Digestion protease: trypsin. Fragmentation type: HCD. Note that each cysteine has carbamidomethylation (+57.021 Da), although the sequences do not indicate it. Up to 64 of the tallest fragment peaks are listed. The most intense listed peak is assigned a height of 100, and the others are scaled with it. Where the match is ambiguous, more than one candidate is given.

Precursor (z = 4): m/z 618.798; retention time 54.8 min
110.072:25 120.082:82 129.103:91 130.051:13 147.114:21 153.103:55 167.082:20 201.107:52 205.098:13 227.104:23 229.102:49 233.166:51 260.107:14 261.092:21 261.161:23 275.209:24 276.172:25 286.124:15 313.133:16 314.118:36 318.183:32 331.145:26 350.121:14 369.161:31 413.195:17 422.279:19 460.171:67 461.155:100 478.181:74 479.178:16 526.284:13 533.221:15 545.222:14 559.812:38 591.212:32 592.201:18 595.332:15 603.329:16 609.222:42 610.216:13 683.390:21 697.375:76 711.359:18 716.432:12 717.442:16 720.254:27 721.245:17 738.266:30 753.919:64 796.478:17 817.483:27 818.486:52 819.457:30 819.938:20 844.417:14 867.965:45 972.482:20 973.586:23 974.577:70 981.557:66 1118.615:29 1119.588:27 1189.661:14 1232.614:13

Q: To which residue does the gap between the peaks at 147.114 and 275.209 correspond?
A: With a residue mass of 128.095, lysine (K) matches the gap of 128.095.

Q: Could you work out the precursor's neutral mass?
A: 2471.163 Da, which is the difference m/z − 1.00728 multiplied by 4.

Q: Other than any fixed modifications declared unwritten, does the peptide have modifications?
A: Yes, oxidation on M4.

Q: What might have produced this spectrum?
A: QMAM(ox)MEPMIGFAHGQINFFKK 0.99

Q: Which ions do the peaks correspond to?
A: imm(H) 110.072, imm(F) 120.082, y1-H2O 129.103, y1 147.114, int. PM-CO 201.107, int. GF 205.098, int. EP 227.104, int. PM 229.102, b2 260.107, int. ME 261.092, y2 275.209, int. FK 276.172, b3-H2O 313.133, b3-NH3 314.118, int. IGF 318.183, b3 331.145, int. MAM(ox) 350.121, int. GFAH 413.195, y3 422.279, b4-H2O 460.171, b4-NH3 461.155, b4 478.181, b5-CH4SO 545.222, y9²⁺ 559.812, b5-H2O 591.212, b5-NH3 592.201, y10²⁺ 595.332, b5 609.222, y5 683.390, y12²⁺ 697.375, b6-H2O 720.254, b6-NH3 721.245, b6 738.266, y13²⁺ 753.919, y6 796.478, y15²⁺ 867.965, y8 981.557, y9 1118.615, y10 1189.661

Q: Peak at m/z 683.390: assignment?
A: m/z: 683.390 | Ion: y5 | Description: the last 5 residues (NFFKK), charge 1+